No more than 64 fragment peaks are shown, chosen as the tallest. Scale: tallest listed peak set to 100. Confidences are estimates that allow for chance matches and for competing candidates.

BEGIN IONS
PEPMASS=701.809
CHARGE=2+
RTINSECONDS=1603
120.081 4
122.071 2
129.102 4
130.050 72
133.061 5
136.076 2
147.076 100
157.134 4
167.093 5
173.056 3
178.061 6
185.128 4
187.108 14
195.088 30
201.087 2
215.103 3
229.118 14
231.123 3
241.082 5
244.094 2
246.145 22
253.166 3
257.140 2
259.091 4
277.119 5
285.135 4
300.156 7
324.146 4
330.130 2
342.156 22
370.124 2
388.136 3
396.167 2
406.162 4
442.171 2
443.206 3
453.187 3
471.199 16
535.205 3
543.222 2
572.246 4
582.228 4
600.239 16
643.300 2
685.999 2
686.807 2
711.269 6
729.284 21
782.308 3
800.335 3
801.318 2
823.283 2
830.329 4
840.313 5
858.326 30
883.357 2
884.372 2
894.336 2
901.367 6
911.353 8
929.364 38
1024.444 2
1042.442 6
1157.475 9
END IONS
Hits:
- GHFEEEEAIDVQ [99%]
Formula: C60H87N15O24
Monoisotopic mass: 1401.6048 Da
Matched intensity: 90%
Measured neutral mass: 1401.603 Da
Fragment matches: 147.076 (y1 +Q), 246.145 (y2 +V), 195.088 (b2 +GH), 342.156 (b3 +F), 471.199 (b4 +E), 600.239 (b5 +E), 729.284 (b6 +E), 858.326 (b7 +E), 929.364 (b8 +A), 1042.442 (b9 +I), 1157.475 (b10 +D), 130.050 (y1-NH3), 229.118 (y2-NH3), 324.146 (b3-H2O), 453.187 (b4-H2O), 582.228 (b5-H2O), 711.269 (b6-H2O), 840.313 (b7-H2O), 911.353 (b8-H2O), 1024.444 (b9-H2O), 167.093 (a2), 443.206 (a4), 572.246 (a5), 830.329 (a7), 901.367 (a8), 157.134 (internal AI-CO), 185.128 (internal AI), 187.108 (internal DV-CO), 201.087 (internal EA), 215.103 (internal DV), 241.082 (internal EE-H2O), 257.140 (internal HF-CO), 259.091 (internal EE), 277.119 (internal FE), 285.135 (internal HF), 300.156 (internal AID), 330.130 (internal EEA), 370.124 (internal EEE-H2O), 388.136 (internal EEE), 406.162 (internal FEE), 535.205 (internal FEEE), 543.222 (internal HFEE), 120.081 (Imm-F)

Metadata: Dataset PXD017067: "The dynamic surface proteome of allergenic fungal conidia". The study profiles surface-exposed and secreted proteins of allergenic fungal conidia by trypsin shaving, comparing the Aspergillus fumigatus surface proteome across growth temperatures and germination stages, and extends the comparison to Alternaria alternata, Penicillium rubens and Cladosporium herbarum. Experimental condition: organism: Alternaria alternata; material: resting conidia. The protein sample was treated with trypsin for digestion. Tandem mass spectra were obtained on Q Exactive.